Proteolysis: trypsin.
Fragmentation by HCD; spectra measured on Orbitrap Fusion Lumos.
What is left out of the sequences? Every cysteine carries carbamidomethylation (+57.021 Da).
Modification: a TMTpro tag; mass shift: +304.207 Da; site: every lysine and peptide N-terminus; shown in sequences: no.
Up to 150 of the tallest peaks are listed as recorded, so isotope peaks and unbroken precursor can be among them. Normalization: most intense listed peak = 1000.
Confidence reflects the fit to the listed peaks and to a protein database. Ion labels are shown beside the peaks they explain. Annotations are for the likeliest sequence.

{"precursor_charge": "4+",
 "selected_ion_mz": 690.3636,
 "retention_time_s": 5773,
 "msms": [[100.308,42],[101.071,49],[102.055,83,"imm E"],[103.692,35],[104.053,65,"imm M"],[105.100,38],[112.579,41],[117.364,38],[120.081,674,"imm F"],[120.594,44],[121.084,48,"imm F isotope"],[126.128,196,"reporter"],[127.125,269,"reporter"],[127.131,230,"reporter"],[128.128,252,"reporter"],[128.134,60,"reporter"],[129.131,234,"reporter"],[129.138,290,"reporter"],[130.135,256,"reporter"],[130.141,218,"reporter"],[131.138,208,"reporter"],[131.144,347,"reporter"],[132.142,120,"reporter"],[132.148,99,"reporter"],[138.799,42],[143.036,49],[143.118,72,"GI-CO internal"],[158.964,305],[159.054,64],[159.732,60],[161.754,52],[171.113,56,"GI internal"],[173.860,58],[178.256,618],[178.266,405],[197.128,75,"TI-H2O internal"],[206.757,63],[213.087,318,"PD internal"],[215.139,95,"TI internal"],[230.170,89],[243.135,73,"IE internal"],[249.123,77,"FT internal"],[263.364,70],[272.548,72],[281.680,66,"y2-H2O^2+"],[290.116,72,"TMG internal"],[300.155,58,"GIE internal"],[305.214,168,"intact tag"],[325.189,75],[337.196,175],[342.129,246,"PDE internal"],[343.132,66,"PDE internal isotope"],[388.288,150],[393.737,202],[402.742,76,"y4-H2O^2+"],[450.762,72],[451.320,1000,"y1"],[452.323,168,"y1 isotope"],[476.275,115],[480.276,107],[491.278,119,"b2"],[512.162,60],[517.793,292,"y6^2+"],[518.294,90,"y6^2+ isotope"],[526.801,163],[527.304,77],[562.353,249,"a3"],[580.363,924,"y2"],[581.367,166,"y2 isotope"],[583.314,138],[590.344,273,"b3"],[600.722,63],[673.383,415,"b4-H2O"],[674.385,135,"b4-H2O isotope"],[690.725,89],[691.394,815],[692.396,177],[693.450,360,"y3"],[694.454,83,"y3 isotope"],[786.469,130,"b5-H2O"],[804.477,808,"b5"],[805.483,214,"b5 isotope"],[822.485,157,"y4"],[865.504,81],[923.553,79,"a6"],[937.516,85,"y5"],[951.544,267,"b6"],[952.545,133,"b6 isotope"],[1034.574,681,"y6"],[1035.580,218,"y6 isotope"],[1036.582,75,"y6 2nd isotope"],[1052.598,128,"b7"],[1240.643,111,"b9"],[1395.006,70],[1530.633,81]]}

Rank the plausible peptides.
EGVTIFTMGIEGANPDELEK (0.90)

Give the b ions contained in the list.
b2, b3, b5, b6, b7 and b9.